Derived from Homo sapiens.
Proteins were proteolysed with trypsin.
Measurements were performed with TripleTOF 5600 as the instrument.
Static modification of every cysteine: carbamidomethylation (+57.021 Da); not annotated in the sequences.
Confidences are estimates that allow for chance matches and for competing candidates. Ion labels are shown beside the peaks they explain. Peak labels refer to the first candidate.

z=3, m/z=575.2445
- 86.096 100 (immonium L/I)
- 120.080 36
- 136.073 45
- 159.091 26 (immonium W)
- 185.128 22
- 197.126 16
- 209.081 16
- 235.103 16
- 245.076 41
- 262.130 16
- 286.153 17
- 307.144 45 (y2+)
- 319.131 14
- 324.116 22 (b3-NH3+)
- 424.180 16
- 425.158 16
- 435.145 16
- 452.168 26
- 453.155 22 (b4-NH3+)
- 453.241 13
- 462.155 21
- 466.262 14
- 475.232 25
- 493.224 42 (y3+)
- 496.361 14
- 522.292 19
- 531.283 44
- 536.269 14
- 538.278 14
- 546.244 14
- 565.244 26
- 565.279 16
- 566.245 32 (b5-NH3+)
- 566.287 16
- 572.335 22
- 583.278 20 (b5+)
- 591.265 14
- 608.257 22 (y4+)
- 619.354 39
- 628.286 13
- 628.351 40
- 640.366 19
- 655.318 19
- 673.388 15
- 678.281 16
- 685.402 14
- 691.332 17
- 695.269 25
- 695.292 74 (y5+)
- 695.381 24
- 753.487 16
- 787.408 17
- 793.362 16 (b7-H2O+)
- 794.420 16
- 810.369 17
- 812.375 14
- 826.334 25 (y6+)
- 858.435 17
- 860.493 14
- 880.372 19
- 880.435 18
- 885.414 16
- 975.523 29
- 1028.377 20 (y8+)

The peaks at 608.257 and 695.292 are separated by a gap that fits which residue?
Peak-to-peak difference 87.035; matches serine (S), residue mass 87.032.

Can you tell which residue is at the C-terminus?
Lysine, written K.

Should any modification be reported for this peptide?
None to report.

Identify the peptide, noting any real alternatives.
QPDELLDSMSDWCK
Assignment confidence: near certain

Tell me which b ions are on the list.
b5.

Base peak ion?
It is immonium L/I at m/z 86.096: the immonium ion of leucine or isoleucine.